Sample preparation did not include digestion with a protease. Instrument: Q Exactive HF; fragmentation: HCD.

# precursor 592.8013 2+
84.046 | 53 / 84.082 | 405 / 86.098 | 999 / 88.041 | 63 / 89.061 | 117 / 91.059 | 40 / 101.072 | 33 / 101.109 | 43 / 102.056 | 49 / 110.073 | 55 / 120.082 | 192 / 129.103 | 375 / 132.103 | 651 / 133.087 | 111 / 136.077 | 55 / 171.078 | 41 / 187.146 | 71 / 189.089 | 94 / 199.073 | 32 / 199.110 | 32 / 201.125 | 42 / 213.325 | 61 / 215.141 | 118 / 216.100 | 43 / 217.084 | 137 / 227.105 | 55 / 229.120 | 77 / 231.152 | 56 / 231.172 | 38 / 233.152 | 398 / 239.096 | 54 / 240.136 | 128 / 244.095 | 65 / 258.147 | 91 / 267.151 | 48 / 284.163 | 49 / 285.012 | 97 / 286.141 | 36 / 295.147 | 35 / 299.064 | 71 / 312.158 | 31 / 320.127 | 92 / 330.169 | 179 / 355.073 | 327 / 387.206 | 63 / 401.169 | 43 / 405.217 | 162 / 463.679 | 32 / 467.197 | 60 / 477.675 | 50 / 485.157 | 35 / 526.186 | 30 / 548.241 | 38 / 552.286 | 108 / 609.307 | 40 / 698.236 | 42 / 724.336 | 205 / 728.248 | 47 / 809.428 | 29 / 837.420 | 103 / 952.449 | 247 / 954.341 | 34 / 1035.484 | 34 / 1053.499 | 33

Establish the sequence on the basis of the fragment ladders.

Since the precursor at m/z 592.8013 has charge 2+, its neutral mass is 1183.588 Da.

The b ions, taken from the N-terminus, build up from a proton (1.007):
b2 258.147: +257.140 = a gap that fits E + K, or R + T (order open)
b3 405.217: +147.070 = F
b4 552.286: +147.069 = F
b5 609.307: +57.021 = G
b6 724.336: +115.029 = D
b7 837.420: +113.084 = L/I
b8 952.449: +115.029 = D
b9 1053.499: +101.050 = T
From the final b ion to the whole peptide (MH+ minus water): 113.09 = L/I

Sequence with mass gaps: [257.140]FFGDLDTL. L = Leu or Ile.

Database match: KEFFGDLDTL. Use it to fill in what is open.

257.140 = KE (calculated 257.138)
The peptide's calculated mass is 1183.576 Da.

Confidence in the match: 99%
Assignments: {"86.098": "Imm-L/I", "132.103": "y1", "84.082": "Imm-K-17", "233.152": "y2", "952.449": "b8", "724.336": "b6", "120.082": "Imm-F", "330.169": "y3-18", "405.217": "b3", "217.084": "int DT", "240.136": "b2-18", "215.141": "y2-18", "552.286": "b4", "837.420": "b7", "189.089": "int DT-28", "320.127": "int FGD", "258.147": "b2", "229.120": "int DL", "88.041": "Imm-D", "387.206": "b3-18", "467.197": "int FFGD", "84.046": "Imm-E-18", "102.056": "Imm-E", "267.151": "int FF-28", "401.169": "int GDLD", "101.109": "a1", "201.125": "int DL-28", "609.307": "b5", "286.141": "int GDL", "295.147": "int FF", "1035.484": "b9-18", "1053.499": "b9", "199.073": "int DT-18", "809.428": "a7"}